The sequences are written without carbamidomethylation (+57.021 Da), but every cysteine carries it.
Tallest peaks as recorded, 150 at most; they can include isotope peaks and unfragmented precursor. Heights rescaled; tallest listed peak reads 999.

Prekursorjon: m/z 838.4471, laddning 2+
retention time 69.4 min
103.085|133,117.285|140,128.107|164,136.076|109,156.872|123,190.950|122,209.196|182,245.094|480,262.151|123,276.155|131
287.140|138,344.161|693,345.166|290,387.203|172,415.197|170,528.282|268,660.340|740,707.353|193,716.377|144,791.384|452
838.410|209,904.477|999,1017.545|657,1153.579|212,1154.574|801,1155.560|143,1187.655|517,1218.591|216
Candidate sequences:
1. MLPM[+15.9949]GLIIMPGMISR, probability 85%
Modifications: oxidation on M4; Formula: C73H130N18O18S4; Monoisotopic mass: 1674.8693 Da; Error: +6.2 ppm; Share of listed intensity explained: 52%; Cleavages seen: 7 of 14; Protein: Sodium/mannose cotransporter SLC5A10 (SLC5A10, A0PJK1); Location: 309-323; Taxon: Homo sapiens
Marked peaks: y2 (262.15), y6 (660.34), y7 (791.38), y8 (904.48), y9 (1017.55), y11 (1187.66), y13++ (716.38), internal-PM[+15.9949] (245.09), internal-LPM[+15.9949]G (415.20), internal-PM[+15.9949]GLI (528.28)

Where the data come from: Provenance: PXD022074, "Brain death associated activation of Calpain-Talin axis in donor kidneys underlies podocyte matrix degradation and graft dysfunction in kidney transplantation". The sample under study is from Homo sapiens. Digestion enzyme: trypsin. Spectrometer: Q Exactive HF.